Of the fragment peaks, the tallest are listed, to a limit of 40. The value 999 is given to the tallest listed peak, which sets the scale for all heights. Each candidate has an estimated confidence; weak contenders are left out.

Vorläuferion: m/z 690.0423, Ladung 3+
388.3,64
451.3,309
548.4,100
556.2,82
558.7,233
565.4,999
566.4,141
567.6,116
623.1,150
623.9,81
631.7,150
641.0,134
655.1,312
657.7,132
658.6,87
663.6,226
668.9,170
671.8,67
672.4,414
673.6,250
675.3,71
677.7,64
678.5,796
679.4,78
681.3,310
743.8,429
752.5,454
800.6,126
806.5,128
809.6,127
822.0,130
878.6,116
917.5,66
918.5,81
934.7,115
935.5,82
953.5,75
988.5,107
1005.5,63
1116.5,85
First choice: QALLNEHGAAQEQLNK(+304.21), probability 0.99
Elemental formula: C82[13C]7H147N25[15N]2O29; Matched intensity: 52%; Cleavages seen: 7 of 15; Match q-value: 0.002; Observed mass: 2067.105 Da; Order taken from the database: Q1-L3, N5-A10, Q11-E12
Ions assigned:
388.3,64 "none"
451.3,309 "y1+"
548.4,100 "y12+++ or y2-NH3+"
556.2,82 "none"
558.7,233 "none"
565.4,999 "y2+"
566.4,141 "y2+ isotope"
567.6,116 "none"
623.1,150 "none"
623.9,81 "none"
631.7,150 "b12++ or y9++"
641.0,134 "none"
655.1,312 "none"
657.7,132 "none"
658.6,87 "none"
663.6,226 "none"
668.9,170 "none"
671.8,67 "none"
672.4,414 "none"
673.6,250 "none"
675.3,71 "none"
677.7,64 "none"
678.5,796 "y3+"
679.4,78 "y3+ isotope"
681.3,310 "none"
743.8,429 "none"
752.5,454 "b14++"
800.6,126 "b15-H2O++"
806.5,128 "y4+"
809.6,127 "b15++"
822.0,130 "y12++"
878.6,116 "y13++"
917.5,66 "none"
918.5,81 "y5-NH3+"
934.7,115 "none"
935.5,82 "none"
953.5,75 "none"
988.5,107 "b10-NH3+"
1005.5,63 "b10+"
1116.5,85 "b11-NH3+ or y7-H2O+"

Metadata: The sample analysed here came from Homo sapiens. Biotin-labelled proteins captured on streptavidin magnetic beads, eluted by boiling, digested, TMT labelled, peptides fractionated; LC-MS/MS on Q Exactive Orbitrap. Experimental condition: strain: HEK293; material: streptavidin pulldown of cell lysate; extract: biotinylated proteins (BASU proximity labelling, streptavidin enrichment); mixed conditions: ZIKV sfRNA-BoxB or control RNA motif, Zika virus or mock infection. The digesting enzyme was trypsin. MS/MS on Q Exactive HF, fragmentation by CID. Fragment masses are of low resolution, good to about 0.5 m/z.